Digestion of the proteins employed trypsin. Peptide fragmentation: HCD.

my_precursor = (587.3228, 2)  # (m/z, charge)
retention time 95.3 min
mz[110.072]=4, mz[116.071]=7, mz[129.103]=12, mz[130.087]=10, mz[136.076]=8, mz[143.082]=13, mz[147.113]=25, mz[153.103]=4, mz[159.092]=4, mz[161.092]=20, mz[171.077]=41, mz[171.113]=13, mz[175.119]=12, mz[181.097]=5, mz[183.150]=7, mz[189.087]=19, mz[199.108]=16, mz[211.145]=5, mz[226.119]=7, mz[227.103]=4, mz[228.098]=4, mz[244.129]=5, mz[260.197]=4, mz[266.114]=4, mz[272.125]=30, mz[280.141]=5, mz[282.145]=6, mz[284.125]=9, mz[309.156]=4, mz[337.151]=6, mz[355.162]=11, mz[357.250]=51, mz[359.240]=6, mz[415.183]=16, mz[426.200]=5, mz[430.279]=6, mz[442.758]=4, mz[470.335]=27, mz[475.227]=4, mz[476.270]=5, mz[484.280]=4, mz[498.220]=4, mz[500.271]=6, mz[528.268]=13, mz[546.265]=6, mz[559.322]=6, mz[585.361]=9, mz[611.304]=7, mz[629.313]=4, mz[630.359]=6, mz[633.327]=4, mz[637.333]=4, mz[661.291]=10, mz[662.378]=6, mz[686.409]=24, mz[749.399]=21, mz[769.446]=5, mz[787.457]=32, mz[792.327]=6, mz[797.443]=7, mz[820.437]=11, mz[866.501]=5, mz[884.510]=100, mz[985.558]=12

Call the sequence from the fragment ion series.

The precursor ion (m/z 587.3228, charge 2+) has a neutral mass of 1172.631 Da.

y series read C-terminus first; origin at water plus a proton (19.018):
y1 147.113: +128.095 = K
y2 260.197: +113.084 = L/I
y3 357.250: +97.053 = P
y4 470.335: +113.085 = L/I
y5 585.361: +115.026 = D
y6 686.409: +101.048 = T
y7 787.457: +101.048 = T
y8 884.510: +97.053 = P
y9 985.558: +101.048 = T
Last y -> MH+ (whole peptide): 188.08 = a gap (could be G + M, or S + T, in either order)

These steps get as far as {188.08}TPTTDLPLK, leaving the gaps open. Each L may be isoleucine.

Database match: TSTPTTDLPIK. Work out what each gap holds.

- TS: calculated 188.080, observed 188.08
The peptide's calculated mass is 1172.629 Da.

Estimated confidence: very high, 99%
Fragment annotation:
| m/z | ion |
|---|---|
| 147.113 | y1+ |
| 260.197 | y2+ |
| 357.250 | y3+ |
| 470.335 | y4+ |
| 585.361 | y5+ |
| 686.409 | y6+ |
| 787.457 | y7+ |
| 884.510 | y8+ |
| 442.758 | y8++ |
| 985.558 | y9+ |
| 189.087 | b2+ |
| 129.103 | y1-H2O+ |
| 130.087 | y1-NH3+ |
| 769.446 | y7-H2O+ |
| 866.501 | y8-H2O+ |
| 484.280 | y9-H2O++ |
| 171.077 | b2-H2O+ |
| 272.125 | b3-H2O+ |
| 161.092 | a2+ |
| 171.113 | int(TP-CO) |
| 181.097 | int(TP-H2O) |
| 183.150 | int(LP-CO) |
| 199.108 | int(TP) |
| 211.145 | int(LP) |
| 415.183 | int(PTTD) |
| 528.268 | int(PTTDL) |